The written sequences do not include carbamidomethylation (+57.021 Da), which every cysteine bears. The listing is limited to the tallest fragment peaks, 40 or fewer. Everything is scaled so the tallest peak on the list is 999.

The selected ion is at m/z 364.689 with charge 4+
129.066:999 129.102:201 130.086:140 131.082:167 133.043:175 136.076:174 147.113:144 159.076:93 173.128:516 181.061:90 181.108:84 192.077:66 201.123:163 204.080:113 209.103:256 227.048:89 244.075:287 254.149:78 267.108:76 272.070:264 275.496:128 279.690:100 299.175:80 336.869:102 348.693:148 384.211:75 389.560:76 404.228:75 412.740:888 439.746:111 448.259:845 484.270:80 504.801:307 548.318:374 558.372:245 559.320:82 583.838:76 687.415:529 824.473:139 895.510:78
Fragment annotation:
- 129.102: y1-H2O
- 130.086: y1-NH3
- 131.082: internal-AS-CO
- 133.043: imm(C(cam))
- 147.113: y1
- 159.076: internal-AS
- 181.108: internal-AH-CO
- 201.123: y2-NH3
- 209.103: internal-AH
- 267.108: internal-HE
- 272.070: b2-H2O
- 275.496: y7+++
- 279.690: y5++
- 299.175: y8+++
- 336.869: y9+++
- 389.560: y11+++
- 404.228: y7-NH3++
- 412.740: y7++
- 439.746: y8-NH3++
- 448.259: y8++
- 504.801: y9++
- 548.318: y10++
- 558.372: y5
- 583.838: y11++
- 687.415: y6
- 824.473: y7
- 895.510: y8
Call: ECASLAHELRAAK (confidence 99%)
Mods: only the fixed ones; Source protein: Rho-associated protein kinase let-502 (LOC113493196, A0A7E5VF05); Organism: Trichoplusia ni; Stretches of unproven order: E1-C2, L9-A12

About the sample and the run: This sample is of Trichoplusia ni origin. Sample conditions: strain: High Five cells; material: purified recombinant human UBR4/KCMF1/CALM1 complex with copurified insect proteins; extract: HisTrap affinity and size-exclusion purification. Cleaved with trypsin. How were the spectra acquired? On Orbitrap Exploris 480, using HCD.